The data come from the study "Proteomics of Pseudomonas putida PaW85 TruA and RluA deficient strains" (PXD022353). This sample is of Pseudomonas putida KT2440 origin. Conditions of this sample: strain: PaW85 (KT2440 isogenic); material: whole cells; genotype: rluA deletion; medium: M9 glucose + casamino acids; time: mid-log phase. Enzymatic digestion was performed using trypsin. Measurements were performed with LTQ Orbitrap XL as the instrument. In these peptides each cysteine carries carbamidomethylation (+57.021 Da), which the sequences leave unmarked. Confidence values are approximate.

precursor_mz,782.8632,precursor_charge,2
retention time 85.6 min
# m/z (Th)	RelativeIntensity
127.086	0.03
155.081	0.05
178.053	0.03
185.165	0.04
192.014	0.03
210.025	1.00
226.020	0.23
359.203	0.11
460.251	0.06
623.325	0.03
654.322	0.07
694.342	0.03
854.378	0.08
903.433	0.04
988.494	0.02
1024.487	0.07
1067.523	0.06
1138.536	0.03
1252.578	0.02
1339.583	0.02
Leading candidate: GPASNNGLCAYTPSR
Certainty: 0.99
Modifications: only the fixed ones | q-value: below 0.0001 | Taxon: Pseudomonas putida | Order taken from the database: G1-P2, G7-L8, P13-R15
Fragment assignments: 127.086 is a(2), 155.081 is b(2), 359.203 is y(3), 460.251 is y(4), 623.325 is y(5), 694.342 is y(6), 854.378 is y(7), 1024.487 is y(9), 1138.536 is y(10), 1252.578 is y(11), 1339.583 is y(12)